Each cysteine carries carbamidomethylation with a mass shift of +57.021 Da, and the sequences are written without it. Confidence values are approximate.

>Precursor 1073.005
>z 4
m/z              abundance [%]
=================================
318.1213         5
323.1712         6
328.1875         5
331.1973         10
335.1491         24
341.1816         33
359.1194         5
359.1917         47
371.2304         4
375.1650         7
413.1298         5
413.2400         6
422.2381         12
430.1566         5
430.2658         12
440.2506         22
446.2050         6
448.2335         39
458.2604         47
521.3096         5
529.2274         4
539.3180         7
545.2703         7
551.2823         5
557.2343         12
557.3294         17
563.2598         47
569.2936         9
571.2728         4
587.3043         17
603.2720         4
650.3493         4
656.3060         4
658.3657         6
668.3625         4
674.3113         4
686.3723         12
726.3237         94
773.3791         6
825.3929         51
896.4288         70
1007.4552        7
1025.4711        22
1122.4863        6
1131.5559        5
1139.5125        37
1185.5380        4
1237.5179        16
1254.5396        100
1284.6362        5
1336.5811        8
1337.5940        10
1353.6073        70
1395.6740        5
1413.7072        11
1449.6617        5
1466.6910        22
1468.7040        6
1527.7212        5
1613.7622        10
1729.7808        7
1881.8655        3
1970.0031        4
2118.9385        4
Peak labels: y2 +CR at 335.1491, y3 +I at 448.2335, y4 +D at 563.2598, y5 +Y at 726.3237, y6 +V at 825.3929, y7 +A at 896.4288, y8 +E at 1025.4711, y9 +N at 1139.5125, y10 +D at 1254.5396, y11 +V at 1353.6073, y12 +L at 1466.6910, y13 +F at 1613.7622, b4 at 359.1917, b5 +V at 458.2604, b6 +V at 557.3294, b7 +E at 686.3723, b27²⁺ at 1468.7040, y2-NH3 at 318.1213, y8-H2O at 1007.4552, y9-NH3 at 1122.4863, y10-NH3 at 1237.5179, y11-NH3 at 1336.5811, y12-NH3 at 1449.6617, b4-H2O at 341.1816, b5-H2O at 440.2506, b6-H2O at 539.3180, b7-H2O at 668.3625, a4 at 331.1973, a5 at 430.2658, internal VVE at 328.1875, internal DNE at 359.1194, internal TAVV at 371.2304, internal PYN at 375.1650, internal DNEA at 430.1566, internal PYNA at 446.2050, internal PYNAV at 545.2703, y11-NH3 M+1 at 1337.5940
Putative peptide: VSTAVVEPYNAVLSTHSTIENSDCTFLVDNEAVYDICR
Chance of being right: 90%
Intensity explained: 84% | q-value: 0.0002 | Organism: Verticillium dahliae | Neutral mass: 4287.991 Da

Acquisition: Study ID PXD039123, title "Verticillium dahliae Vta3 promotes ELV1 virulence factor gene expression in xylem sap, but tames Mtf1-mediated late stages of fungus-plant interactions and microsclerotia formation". The sample is from Verticillium dahliae JR2. Mycelium grown 5 days in potato dextrose medium; protein extraction, GFP-Trap agarose pull-down, chloroform-methanol extraction, trypsin digest with RapiGest, StageTip cleanup; nanoLC-MS/MS on Q Exactive HF (HCD), MaxQuant/Perseus label-free analysis. Recorded for this sample: strain: JR2; material: mycelium; medium: potato dextrose medium; time: 5 days growth; extract: GFP-Trap pull-down eluate. Digestion protease: trypsin. The data come from Q Exactive HF. Fragments with a clear isotope pattern were recalculated as singly charged ions.